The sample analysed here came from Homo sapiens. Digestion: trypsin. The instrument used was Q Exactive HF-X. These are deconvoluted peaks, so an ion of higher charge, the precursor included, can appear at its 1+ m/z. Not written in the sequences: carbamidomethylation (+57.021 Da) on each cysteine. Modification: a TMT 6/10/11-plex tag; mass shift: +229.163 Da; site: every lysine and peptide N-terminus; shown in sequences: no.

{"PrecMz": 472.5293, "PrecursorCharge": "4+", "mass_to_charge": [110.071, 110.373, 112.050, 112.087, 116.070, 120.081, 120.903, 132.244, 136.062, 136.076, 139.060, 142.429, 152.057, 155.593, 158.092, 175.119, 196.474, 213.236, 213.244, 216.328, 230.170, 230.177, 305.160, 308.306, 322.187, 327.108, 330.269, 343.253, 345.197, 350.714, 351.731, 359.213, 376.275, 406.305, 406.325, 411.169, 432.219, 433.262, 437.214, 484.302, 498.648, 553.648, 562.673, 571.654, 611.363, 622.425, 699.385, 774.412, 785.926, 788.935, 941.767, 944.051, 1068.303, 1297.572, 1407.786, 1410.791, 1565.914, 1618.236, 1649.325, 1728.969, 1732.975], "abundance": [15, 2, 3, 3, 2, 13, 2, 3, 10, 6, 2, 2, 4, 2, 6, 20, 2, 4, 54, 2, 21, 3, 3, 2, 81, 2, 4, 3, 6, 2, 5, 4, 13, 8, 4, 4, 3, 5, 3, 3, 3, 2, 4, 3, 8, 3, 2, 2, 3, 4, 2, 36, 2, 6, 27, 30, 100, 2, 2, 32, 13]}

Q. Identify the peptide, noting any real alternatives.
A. DKYIKDDFR
Match confidence: 0.99
Could also be: none

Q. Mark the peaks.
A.
112.087  immonium R-NH3
120.081  immonium F
136.076  immonium Y
158.092  y1-NH3
175.119  y1
230.170  intact tag
305.160  y2-NH3
322.187  y2
345.197  b1
351.731  b2++
433.262  b3++
437.214  y3
484.302  b6+++
944.051  precursor++
1565.914  b7

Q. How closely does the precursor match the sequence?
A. We calculate m/z 472.5290, so the error is +0.6 ppm.